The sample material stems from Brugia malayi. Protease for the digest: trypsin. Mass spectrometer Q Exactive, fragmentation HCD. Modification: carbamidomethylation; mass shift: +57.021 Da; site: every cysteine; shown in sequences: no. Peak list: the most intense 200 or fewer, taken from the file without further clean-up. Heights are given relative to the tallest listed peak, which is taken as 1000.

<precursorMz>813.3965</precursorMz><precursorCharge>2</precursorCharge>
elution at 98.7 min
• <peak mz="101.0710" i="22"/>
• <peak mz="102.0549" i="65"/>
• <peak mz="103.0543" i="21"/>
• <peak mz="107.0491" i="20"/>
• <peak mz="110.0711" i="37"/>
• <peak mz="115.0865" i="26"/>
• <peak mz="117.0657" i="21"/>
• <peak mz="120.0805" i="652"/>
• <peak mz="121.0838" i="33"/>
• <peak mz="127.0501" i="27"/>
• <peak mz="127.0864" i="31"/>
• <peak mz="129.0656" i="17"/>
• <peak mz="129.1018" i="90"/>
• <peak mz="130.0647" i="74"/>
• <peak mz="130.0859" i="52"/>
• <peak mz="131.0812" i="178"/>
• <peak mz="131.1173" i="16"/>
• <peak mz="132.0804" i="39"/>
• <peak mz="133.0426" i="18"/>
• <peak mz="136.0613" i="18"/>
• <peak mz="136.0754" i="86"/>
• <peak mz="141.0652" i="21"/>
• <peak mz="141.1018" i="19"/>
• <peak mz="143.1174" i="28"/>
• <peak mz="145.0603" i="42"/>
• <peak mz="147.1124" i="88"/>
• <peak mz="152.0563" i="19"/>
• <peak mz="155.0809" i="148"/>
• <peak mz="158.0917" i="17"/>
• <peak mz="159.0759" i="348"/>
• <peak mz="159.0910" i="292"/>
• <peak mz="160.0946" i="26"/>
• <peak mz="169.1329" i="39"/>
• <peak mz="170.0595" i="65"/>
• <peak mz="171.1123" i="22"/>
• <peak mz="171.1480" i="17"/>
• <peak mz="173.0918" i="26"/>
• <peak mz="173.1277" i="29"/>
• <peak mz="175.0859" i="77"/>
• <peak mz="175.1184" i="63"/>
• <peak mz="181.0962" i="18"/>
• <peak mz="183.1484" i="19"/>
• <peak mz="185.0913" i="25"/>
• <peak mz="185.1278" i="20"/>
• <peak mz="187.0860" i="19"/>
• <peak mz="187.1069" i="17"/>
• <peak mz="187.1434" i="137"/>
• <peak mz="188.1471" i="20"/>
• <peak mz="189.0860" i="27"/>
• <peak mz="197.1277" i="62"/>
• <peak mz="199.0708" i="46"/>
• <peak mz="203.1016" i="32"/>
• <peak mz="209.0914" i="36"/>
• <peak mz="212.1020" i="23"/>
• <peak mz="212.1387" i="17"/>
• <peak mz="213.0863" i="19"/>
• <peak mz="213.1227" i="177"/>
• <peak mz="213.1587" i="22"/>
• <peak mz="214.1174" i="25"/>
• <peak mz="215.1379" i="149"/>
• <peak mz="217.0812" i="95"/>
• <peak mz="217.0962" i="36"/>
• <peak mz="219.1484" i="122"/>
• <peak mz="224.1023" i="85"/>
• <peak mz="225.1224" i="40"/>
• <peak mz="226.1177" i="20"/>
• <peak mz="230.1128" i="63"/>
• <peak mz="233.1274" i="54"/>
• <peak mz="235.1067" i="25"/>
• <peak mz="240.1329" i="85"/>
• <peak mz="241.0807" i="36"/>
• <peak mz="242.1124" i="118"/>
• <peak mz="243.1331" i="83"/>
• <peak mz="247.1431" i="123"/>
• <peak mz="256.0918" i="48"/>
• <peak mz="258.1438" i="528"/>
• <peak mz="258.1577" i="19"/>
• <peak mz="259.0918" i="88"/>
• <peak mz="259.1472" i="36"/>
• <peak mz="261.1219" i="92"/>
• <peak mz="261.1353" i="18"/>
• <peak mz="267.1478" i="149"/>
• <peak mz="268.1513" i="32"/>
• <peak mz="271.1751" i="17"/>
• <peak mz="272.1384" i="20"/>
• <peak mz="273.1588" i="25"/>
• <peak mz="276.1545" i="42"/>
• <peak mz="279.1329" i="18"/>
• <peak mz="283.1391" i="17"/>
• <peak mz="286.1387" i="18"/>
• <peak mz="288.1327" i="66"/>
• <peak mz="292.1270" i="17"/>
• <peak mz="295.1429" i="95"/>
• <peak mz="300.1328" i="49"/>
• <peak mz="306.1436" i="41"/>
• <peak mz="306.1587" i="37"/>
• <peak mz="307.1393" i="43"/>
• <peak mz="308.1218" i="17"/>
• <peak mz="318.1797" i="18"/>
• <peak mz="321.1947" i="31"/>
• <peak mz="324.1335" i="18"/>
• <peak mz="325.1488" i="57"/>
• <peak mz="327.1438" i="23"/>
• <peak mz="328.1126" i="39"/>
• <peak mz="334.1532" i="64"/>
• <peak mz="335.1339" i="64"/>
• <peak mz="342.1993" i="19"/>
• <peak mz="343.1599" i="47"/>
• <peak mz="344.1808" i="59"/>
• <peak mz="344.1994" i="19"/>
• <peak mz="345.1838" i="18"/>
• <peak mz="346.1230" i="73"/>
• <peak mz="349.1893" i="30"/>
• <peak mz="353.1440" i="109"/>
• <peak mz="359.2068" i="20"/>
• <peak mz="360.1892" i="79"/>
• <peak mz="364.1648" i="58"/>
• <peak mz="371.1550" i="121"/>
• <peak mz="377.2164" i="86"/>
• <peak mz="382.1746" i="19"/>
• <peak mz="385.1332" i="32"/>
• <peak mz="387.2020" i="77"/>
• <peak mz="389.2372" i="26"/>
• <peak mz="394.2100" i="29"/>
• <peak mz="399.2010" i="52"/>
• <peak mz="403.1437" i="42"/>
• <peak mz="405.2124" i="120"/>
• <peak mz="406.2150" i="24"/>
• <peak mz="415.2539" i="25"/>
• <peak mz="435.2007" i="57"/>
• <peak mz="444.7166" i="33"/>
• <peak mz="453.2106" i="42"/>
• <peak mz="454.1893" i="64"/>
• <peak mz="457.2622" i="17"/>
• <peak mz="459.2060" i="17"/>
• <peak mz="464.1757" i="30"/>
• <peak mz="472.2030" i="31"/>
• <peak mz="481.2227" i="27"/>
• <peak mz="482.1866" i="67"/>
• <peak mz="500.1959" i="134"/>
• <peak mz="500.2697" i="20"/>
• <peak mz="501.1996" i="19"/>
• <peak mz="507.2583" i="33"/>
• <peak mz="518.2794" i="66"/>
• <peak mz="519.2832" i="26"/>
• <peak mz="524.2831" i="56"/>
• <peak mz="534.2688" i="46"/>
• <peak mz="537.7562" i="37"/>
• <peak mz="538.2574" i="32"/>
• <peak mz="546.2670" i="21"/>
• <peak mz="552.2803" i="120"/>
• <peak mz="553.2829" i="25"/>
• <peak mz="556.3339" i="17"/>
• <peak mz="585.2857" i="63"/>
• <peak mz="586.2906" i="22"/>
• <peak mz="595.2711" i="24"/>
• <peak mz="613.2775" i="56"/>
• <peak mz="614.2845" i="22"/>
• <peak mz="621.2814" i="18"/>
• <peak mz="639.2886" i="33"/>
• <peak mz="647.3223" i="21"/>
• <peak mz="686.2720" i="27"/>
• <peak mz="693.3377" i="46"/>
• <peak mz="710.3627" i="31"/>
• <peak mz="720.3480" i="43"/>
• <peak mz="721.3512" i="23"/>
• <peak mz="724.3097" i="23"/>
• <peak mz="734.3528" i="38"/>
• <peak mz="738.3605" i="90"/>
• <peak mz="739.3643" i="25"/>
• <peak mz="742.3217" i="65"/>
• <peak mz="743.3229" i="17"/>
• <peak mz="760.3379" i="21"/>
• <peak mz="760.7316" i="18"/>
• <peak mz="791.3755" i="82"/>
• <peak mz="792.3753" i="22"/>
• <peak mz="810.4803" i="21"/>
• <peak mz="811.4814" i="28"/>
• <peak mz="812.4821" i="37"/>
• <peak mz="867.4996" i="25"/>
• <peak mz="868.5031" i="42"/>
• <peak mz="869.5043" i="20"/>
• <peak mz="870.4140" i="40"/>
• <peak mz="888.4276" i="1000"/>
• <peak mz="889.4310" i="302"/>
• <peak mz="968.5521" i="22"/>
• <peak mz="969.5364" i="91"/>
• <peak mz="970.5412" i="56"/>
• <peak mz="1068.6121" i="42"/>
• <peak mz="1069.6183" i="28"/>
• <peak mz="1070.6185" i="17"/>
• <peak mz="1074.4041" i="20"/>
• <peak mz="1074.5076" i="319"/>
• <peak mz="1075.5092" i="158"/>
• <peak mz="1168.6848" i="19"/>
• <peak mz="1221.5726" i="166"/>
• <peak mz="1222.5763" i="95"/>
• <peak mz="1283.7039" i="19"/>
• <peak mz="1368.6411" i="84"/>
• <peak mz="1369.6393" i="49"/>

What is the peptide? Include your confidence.
SAVFFWPGSEELEK
Match confidence: almost certain, 99%
Lower-ranked matches: none in contention

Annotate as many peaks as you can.
m/z 102.0549: imm(E)
m/z 117.0657: internal-GS-CO
m/z 120.0805: imm(F)
m/z 121.0838: imm(F) 13C
m/z 127.0501: internal-GS-H2O
m/z 127.0864: internal-PG-CO
m/z 129.1018: y1-H2O
m/z 130.0859: y1-NH3
m/z 131.0812: a2
m/z 141.0652: b2-H2O
m/z 143.1174: internal-AV-CO
m/z 145.0603: internal-GS
m/z 147.1124: y1
m/z 155.0809: internal-PG
m/z 159.0759: b2
m/z 159.0910: imm(W)
m/z 160.0946: imm(W) 13C
m/z 171.1123: internal-AV
m/z 189.0860: internal-SE-CO
m/z 199.0708: internal-SE-H2O
m/z 215.1379: internal-EL-CO
m/z 217.0812: internal-SE
m/z 219.1484: internal-VF-CO
m/z 224.1023: internal-PGS-H2O
m/z 225.1224: internal-EL-H2O
m/z 240.1329: b3-H2O
m/z 241.0807: internal-EE-H2O
m/z 242.1124: internal-PGS
m/z 243.1331: internal-EL
m/z 247.1431: internal-VF
m/z 258.1438: b3
m/z 259.0918: internal-EE
m/z 259.1472: b3 13C
m/z 267.1478: internal-FF-CO
m/z 268.1513: internal-FF-CO 13C
m/z 276.1545: y2
m/z 295.1429: internal-FF
m/z 306.1587: internal-FW-CO
m/z 318.1797: internal-AVF
m/z 328.1126: internal-SEE-H2O
m/z 334.1532: internal-FW
m/z 346.1230: internal-SEE
m/z 371.1550: internal-PGSE
m/z 377.2164: a4
m/z 387.2020: b4-H2O
m/z 389.2372: y3
m/z 394.2100: internal-VFF
m/z 403.1437: internal-GSEE
m/z 405.2124: b4
m/z 406.2150: b4 13C
m/z 444.7166: y8^2
m/z 459.2060: internal-SEEL
m/z 481.2227: internal-FFW
m/z 500.1959: internal-PGSEE
m/z 500.2697: y4-H2O
m/z 501.1996: internal-PGSEE 13C
m/z 518.2794: y4
m/z 519.2832: y4 13C
m/z 524.2831: a5
m/z 534.2688: b5-H2O
m/z 537.7562: y9^2
m/z 538.2574: y9^2 13C
m/z 552.2803: b5
m/z 553.2829: b5 13C
m/z 613.2775: internal-PGSEEL
m/z 614.2845: internal-PGSEEL 13C
m/z 647.3223: y5
m/z 710.3627: a6
m/z 720.3480: b6-H2O
m/z 721.3512: b6-H2O 13C
m/z 734.3528: y6
m/z 738.3605: b6
m/z 739.3643: b6 13C
m/z 791.3755: y7
m/z 792.3753: y7 13C
m/z 870.4140: y8-H2O
m/z 888.4276: y8
m/z 889.4310: y8 13C
m/z 1074.5076: y9
m/z 1075.5092: y9 13C
m/z 1221.5726: y10
m/z 1222.5763: y10 13C
m/z 1368.6411: y11
m/z 1369.6393: y11 13C

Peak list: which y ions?
y1, y2, y3, y4, y5, y6, y7, y8, y9, y10 and y11.

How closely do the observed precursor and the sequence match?
Error in ppm: +0.7 (calculated m/z 813.3959).